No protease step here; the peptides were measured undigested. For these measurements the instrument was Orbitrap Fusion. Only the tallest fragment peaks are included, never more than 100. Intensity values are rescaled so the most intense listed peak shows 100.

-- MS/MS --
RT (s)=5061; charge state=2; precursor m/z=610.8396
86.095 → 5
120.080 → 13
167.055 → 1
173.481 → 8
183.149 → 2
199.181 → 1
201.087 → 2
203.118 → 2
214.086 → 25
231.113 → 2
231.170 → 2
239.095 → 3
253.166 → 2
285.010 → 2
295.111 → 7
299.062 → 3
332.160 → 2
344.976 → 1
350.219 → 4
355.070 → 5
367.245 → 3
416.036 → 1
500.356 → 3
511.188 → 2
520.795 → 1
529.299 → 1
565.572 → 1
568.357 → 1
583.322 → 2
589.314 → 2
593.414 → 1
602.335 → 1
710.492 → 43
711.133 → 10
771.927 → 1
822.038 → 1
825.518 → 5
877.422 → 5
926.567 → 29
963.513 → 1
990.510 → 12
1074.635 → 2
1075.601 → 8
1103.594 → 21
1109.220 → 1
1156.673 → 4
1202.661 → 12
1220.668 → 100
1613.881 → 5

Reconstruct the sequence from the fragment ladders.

The neutral mass calculated from the precursor m/z 610.8396 and charge 2+ is 1219.665 Da.

In the y series, reading runs from the C-terminus and begins at water plus a proton (19.018):
y2 231.170: +212.152 = a gap (could be L/I + V, in either order)
y4 500.356: +269.186 = a gap (could be L/I + R, in either order)
y6 710.492: +210.136 = a gap (could be L/I + P, in either order)
y7 825.518: +115.026 = D
y8 926.567: +101.049 = T
From the final y ion to the whole peptide (MH+): 294.10 = a gap (could be F + M(+15.99), or M + Y, in either order)

b series, N-terminal end first, starting from the mass of a proton (1.007):
b2 295.111: +294.104 = a gap (could be F + M(+15.99), or M + Y, in either order)
b4 511.188: +216.077 = a gap (could be C + L/I, or D + T, or E + S, in either order)
b? 877.422: +366.234 = a gap that this step does not resolve
b? 990.510: +113.088 = L/I
b? 1103.594: +113.084 = L/I
From the last b ion to the whole peptide (MH+ - H2O): 99.07 = V

b 877.422 plus y 500.356 differs from the neutral mass plus two protons by 156.10 = R

Reading, N- to C-terminus: <gap 294.104>TD<gap 210.136>RLLV (unresolved stretches are given as masses). L is written for L/I.

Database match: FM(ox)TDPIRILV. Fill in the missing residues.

294.104 Da is FM(ox), whose residues add up to 294.104.
210.136 Da is PI, whose residues add up to 210.137.
The peptide's calculated mass is 1219.663 Da.

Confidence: confident, 99%
Peak annotations: 1220.668 (precursor) | 710.492 (y6) | 926.567 (y8) | 1103.594 (b9) | 120.080 (Imm-F) | 990.510 (b8) | 1075.601 (a9) | 295.111 (b2) | 825.518 (y7) | 86.095 (Imm-L/I) | 877.422 (b7) | 367.245 (internal PIR) | 500.356 (y4) | 511.188 (b4) | 231.113 (b2-CH4SO) | 231.170 (y2) | 332.160 (b3-CH4SO) | 593.414 (internal PIRIL)